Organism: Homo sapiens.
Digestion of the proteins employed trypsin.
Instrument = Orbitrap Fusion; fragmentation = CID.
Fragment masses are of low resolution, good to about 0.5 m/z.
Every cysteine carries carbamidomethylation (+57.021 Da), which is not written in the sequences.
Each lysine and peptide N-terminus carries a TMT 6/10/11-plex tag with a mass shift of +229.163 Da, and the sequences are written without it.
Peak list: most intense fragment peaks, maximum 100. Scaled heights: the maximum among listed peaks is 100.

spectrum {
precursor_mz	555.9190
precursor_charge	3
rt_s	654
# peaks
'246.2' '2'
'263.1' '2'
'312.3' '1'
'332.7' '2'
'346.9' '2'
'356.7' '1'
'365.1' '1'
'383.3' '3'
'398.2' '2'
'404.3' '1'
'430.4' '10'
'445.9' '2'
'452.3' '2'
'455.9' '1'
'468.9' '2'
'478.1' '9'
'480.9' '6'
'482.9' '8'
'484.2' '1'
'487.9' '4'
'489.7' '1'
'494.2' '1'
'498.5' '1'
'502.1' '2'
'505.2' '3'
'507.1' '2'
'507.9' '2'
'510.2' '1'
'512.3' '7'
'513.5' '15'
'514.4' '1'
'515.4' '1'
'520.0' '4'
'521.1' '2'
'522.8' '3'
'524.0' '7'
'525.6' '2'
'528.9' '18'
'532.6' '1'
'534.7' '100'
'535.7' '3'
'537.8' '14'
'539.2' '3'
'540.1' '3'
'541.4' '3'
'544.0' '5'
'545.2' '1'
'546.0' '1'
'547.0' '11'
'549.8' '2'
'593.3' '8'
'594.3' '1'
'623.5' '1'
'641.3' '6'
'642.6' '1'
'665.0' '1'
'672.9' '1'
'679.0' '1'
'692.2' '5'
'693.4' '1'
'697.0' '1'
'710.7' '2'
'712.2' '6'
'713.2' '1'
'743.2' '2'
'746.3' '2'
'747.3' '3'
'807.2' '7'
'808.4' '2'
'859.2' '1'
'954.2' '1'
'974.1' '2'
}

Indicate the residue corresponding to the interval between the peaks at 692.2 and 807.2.
They sit 115.0 apart, and that matches aspartate (D) (residue mass 115.0).

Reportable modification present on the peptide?
Yes, report oxidation on M2 and oxidation on M6.

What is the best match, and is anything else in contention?
TM[+15.9949]DVDM[+15.9949]AEEHAR [0.99]

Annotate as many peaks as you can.
- y3, 383.3
- y4, 512.3
- y5, 641.3
- y6, 712.2
- y7^2, 430.4
- y8^2, 487.9
- b2, 478.1
- b3, 593.3
- b4, 692.2
- b5, 807.2
- b7^2, 513.5
- b10^2, 710.7
- b11^2, 746.3
- b3+i, 594.3
- b4+i, 693.4
- y6+i, 713.2